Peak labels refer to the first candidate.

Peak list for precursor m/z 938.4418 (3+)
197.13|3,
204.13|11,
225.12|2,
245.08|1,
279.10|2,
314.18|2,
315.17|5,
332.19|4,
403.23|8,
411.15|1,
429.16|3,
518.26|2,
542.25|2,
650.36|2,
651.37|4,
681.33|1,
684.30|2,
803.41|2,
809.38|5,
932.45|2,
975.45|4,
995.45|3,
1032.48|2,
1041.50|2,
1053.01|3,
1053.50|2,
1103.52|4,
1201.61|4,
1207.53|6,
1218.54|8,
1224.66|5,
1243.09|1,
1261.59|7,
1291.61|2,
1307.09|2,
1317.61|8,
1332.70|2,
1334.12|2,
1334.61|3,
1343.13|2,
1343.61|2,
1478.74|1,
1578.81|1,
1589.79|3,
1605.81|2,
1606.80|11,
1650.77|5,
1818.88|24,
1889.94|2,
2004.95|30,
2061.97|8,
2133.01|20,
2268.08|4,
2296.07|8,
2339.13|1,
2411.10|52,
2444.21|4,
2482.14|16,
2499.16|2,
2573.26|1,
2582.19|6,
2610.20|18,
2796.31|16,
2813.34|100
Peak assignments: {"precursor": 2813.34, "b22": 2411.10, "b18": 2004.95, "b16": 1818.88, "b20": 2133.01, "b24": 2610.20, "b23": 2482.14, "y2": 204.13, "b14": 1606.80, "b19": 2061.97, "y4": 403.23, "b21": 2296.07, "y12": 1207.53, "a24": 2582.19, "y8": 809.38, "y3-NH3": 315.17, "y3": 332.19, "a21": 2268.08, "y23": 2444.21, "b11-NH3": 1201.61, "y10": 995.45, "b14-NH3": 1589.79, "precursor-H2O³⁺": 932.45, "y25-NH3²⁺": 1343.13, "y3-H2O": 314.18, "b17": 1889.94, "b25²⁺": 1334.12, "y5": 518.26, "int YD": 279.10, "b6": 684.30, "y24": 2573.26, "y6": 681.33, "b13": 1478.74, "a14": 1578.81}
First choice: [-17.0265]-QEEGTRPARPLPYQPDADGAYDAQGK
Chance of being right: 99%
Chemical formula: C121H181N35O43
Monoisotopic mass: 2812.3052 Da
Mass error: -0.6 ppm
Bond coverage: 15 of 25
Neutral mass: 2812.304 Da

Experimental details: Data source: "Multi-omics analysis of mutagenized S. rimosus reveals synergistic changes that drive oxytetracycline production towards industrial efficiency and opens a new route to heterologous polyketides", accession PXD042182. The analysed material came from Streptomyces rimosus subsp. rimosus. Recorded for this sample: material: cells. Peptides were generated by digestion with trypsin. Measured on Q Exactive HF. Processing: isotope clusters collapsed and converted to charge 1; other peaks left as measured.